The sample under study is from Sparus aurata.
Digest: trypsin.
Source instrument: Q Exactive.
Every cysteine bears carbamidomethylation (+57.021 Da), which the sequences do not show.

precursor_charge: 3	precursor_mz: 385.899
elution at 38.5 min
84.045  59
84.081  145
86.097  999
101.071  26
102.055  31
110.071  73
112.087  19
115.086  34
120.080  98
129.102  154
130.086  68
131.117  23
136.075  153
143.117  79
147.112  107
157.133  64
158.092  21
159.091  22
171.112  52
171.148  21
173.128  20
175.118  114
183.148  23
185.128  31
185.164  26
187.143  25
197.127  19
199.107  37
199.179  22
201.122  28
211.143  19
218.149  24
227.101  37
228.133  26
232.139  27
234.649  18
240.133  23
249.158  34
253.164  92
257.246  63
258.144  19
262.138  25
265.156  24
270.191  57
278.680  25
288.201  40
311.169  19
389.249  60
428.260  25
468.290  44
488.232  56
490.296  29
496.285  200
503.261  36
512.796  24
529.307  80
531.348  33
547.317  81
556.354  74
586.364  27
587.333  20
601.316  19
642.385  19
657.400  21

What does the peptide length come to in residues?
It has 10 residues.

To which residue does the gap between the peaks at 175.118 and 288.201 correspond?
The gap comes to 113.083. The residue that fits is leucine or isoleucine (L/I), residue mass 113.084.

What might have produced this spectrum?
IRPEIGTTIR (0.99)

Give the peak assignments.
84.045 immonium E-H2O, 86.097 immonium L/I, 102.055 immonium E, 112.087 immonium R-NH3, 143.117 int IG-CO, 158.092 y1-NH3, 171.112 int IG, 175.118 y1, 199.107 int PE-CO, 227.101 int PE, 240.133 b4-NH3²⁺, 253.164 b2-NH3, 265.156 y5-H2O²⁺, 270.191 b2, 288.201 y2, 389.249 y3, 468.290 a4, 490.296 y4, 496.285 b4, 512.796 y9-H2O²⁺, 529.307 y5-H2O, 547.317 y5, 642.385 y6-H2O

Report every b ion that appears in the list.
b2 and b4.

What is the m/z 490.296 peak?
At m/z 490.296 the ion is y4, which denotes the last 4 residues (TTIR), charge 1+.

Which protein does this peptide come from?
Synembryn (RIC8B, A0A671XRK8), residues 380 to 389.